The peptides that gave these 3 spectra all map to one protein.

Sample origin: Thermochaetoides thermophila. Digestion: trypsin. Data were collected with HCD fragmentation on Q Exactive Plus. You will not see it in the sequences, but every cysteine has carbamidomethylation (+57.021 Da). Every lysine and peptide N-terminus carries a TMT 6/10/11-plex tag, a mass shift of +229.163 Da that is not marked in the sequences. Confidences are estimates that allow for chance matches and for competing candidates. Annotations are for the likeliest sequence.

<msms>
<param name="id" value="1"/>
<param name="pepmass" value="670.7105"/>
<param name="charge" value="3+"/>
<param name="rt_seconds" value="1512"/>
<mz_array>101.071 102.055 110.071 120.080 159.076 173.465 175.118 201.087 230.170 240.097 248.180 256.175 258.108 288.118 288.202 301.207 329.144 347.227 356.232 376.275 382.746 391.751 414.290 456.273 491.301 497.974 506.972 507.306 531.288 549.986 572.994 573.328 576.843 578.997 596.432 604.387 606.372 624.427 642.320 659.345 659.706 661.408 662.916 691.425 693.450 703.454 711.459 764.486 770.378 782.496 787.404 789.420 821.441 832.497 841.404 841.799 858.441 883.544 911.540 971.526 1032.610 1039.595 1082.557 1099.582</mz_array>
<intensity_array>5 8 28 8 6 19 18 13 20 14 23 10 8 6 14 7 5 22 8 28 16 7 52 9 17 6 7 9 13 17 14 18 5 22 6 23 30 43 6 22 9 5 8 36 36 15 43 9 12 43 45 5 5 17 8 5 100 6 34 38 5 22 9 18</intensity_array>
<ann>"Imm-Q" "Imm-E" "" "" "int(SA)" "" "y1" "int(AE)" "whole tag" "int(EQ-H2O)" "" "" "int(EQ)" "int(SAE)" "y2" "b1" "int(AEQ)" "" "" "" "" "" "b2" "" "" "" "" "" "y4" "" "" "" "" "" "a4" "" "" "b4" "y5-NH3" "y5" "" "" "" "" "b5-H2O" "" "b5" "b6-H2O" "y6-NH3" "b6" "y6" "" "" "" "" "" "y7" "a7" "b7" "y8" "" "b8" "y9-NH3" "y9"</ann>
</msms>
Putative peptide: ALPLSAEQLAQQNELR
Estimated confidence: very strong, 99%
Lower-ranked matches: none

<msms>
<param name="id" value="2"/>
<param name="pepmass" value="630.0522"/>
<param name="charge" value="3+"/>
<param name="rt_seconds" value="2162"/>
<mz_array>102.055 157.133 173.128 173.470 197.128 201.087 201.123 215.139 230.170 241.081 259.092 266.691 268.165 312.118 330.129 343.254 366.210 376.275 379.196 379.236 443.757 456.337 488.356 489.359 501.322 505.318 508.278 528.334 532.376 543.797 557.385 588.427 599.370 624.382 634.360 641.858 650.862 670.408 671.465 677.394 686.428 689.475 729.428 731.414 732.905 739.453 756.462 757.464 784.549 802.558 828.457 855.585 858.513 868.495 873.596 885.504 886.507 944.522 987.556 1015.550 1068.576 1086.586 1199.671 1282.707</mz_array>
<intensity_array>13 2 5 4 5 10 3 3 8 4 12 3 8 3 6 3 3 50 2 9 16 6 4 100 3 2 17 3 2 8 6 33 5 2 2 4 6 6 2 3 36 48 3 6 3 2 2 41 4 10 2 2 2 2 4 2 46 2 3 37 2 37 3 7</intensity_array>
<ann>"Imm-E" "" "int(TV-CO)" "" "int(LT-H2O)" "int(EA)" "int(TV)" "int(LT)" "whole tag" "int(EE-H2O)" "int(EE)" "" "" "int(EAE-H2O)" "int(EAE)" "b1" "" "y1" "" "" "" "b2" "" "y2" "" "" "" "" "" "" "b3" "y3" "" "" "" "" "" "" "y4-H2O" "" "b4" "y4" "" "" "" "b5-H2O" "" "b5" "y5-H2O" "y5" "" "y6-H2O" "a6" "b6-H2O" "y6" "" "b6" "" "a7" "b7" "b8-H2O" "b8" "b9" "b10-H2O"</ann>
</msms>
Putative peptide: LLTEAEEALTVLK
Estimated confidence: very strong, 99%
Lower-ranked matches: none

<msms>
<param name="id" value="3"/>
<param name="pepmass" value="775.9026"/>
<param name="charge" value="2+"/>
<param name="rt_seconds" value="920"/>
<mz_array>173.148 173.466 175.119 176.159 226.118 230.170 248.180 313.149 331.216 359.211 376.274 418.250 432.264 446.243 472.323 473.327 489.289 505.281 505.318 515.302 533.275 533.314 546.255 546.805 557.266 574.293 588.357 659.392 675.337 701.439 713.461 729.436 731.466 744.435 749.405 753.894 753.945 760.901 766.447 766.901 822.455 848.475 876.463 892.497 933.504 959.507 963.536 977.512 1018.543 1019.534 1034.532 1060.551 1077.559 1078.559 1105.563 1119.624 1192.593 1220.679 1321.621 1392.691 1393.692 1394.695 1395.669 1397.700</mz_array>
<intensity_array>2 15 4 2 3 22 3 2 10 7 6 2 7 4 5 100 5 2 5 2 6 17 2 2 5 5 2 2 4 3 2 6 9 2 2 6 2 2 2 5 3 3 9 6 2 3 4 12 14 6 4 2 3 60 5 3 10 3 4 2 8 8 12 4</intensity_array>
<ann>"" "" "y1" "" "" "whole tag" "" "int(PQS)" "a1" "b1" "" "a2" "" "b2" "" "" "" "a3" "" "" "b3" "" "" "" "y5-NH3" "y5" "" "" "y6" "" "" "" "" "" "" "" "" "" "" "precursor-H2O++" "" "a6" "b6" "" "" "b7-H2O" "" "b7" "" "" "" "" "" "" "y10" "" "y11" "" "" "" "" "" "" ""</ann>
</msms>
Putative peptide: ESSPFVTPQSSR
Estimated confidence: very strong, 99%
Lower-ranked matches: none
Probably mixed in: TTTPVYADPK/2 at m/z 775.94, with y1 376.274, b2 432.264, y2 473.327, b3 533.314, y3 588.357, y4 659.392, b5 729.436, y5 822.455, b6 892.497, b7 963.536, b8 1078.559, y8 1119.624

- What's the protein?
  Nucleoporin NUP159 (NUP159, G0SBS8, Chaetomium thermophilum).

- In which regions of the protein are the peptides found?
  ALPLSAEQLAQQNELR (1271-1286), LLTEAEEALTVLK (1295-1307), ESSPFVTPQSSR (1395-1406).

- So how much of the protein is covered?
  The coverage comes to 41 of 1481 residues, or 3%.